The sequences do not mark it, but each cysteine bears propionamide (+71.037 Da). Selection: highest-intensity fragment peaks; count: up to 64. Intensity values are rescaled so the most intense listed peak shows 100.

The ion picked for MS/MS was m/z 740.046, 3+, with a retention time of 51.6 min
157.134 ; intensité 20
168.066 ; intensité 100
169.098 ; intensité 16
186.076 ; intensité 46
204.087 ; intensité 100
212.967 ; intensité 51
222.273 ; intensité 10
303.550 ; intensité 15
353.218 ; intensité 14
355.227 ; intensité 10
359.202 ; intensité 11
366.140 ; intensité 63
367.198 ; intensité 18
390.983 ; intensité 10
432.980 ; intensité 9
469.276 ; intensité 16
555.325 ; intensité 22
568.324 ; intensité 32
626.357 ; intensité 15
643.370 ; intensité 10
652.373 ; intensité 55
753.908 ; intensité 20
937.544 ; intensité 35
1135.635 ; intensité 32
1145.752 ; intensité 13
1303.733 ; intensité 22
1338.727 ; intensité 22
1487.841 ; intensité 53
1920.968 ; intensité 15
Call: ALPAPTPTLAPVPSR + O-linked sugar of composition HexNAc2Hex2 (+730.264 Da) (site open), 0.90
Measured neutral mass: 2217.116 Da
Peak annotations: ox HexNAc-2H2O 168.066, ox HexNAc 204.087, ox HexHexNAc 366.140, y13^2+ 652.373, Y0 1487.841, ox HexNAc-H2O 186.076, y9 937.544, y11^2+ 568.324, y11 1135.635, y13 1303.733, y5 555.325, a2 157.134, int PAPT 367.198, int PA 169.098, y9^2+ 469.276, y6 626.357, b4 353.218, y3 359.202, y13-18^2+ 643.370

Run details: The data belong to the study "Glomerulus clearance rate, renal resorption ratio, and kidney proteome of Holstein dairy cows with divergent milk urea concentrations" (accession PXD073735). Taxonomy: Bos taurus. Experimental condition: strain: German Holstein; material: kidney cortex and medulla; medium: total mixed ration, 15% crude protein. Digestion enzyme: trypsin. Recorded on Q Exactive HF.